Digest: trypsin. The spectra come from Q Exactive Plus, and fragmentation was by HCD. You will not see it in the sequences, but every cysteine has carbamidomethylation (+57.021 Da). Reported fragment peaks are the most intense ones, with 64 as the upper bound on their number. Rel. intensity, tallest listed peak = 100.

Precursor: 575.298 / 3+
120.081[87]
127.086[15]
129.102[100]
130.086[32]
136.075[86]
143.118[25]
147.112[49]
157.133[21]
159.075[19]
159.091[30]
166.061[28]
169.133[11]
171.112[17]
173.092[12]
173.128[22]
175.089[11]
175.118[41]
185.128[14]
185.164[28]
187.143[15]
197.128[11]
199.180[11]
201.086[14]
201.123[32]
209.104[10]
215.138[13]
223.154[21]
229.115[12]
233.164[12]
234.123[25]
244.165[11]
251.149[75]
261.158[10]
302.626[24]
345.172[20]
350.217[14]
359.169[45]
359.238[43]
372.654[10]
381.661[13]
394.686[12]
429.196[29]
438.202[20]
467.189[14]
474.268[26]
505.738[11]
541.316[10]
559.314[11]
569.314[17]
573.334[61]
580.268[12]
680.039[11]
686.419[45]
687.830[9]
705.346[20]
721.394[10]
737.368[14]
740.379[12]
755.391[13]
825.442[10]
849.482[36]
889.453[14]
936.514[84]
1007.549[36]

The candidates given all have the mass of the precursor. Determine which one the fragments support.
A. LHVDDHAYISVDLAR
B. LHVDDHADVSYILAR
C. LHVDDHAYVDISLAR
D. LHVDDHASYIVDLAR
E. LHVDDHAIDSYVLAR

Answer: D, LHVDDHASYIVDLAR.

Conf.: confident, 99%
Fragment ions:
ion	m/z
Y immonium	136.075
int. LA-CO	157.133
int. AS	159.075
y1	175.118
int. LA	185.128
int. HA	209.104
a2	223.154
b2	251.149
b3	350.217
b6++	359.169
y3	359.238
b7++	394.686
b8-H2O++	429.196
b8++	438.202
int. HVDD	467.189
y4	474.268
y5	573.334
b5	580.268
y6	686.419
y12++	687.830
y13++	737.368
y7	849.482
y8	936.514
y9	1007.549